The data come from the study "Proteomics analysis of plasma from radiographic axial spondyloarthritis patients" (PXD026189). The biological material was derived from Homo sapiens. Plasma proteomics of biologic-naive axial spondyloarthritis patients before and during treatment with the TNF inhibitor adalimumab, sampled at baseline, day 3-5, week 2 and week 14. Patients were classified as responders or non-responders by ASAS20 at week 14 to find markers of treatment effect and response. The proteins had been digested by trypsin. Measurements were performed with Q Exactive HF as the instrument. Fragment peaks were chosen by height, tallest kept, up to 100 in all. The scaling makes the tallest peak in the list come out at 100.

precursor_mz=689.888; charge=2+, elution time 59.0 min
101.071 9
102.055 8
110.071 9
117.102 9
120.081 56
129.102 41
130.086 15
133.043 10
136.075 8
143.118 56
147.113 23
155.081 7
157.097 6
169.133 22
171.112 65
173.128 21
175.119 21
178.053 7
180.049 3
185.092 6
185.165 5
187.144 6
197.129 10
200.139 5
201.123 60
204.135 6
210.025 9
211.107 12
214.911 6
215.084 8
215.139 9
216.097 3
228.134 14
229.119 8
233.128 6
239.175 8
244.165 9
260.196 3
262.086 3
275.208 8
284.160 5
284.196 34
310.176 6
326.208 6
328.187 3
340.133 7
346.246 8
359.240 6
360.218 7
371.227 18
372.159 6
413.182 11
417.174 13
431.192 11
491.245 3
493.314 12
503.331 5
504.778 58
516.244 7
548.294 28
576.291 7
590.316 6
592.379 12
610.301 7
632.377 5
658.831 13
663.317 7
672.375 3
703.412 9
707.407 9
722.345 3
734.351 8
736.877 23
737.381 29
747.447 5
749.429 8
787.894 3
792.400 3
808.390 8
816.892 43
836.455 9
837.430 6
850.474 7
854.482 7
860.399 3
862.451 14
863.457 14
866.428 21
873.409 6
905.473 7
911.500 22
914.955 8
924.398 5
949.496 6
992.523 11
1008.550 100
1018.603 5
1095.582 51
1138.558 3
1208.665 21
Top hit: AVISPGFDVFAKK
Estimated confidence: confident, 99%
PTMs: none; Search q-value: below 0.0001; Protein match: Complement C2 (C2, P06681); Location: 538-550; Protein's organism: Homo sapiens; Measured neutral mass: 1377.761 Da; Order not fixed by the main ion series: A1-V2
Peak annotations: 147.113 y1, 275.208 y2, 346.246 y3, 493.314 y4, 592.379 y5, 707.407 y6, 854.482 y7, 911.500 y8, 1008.550 y9, 504.778 y9(2+), 1095.582 y10, 548.294 y10(2+), 1208.665 y11, 171.112 b2, 284.196 b3, 371.227 b4, 672.375 b7, 129.102 y1-H2O, 130.086 y1-NH3, 143.118 a2, 155.081 int(PG), 157.097 int(SP-CO), 173.128 int(IS-CO), 185.092 int(SP), 200.139 int(AK), 201.123 int(IS), 417.174 int(PGFD), 516.244 int(PGFDV), 663.317 int(PGFDVF), 120.081 imm(F)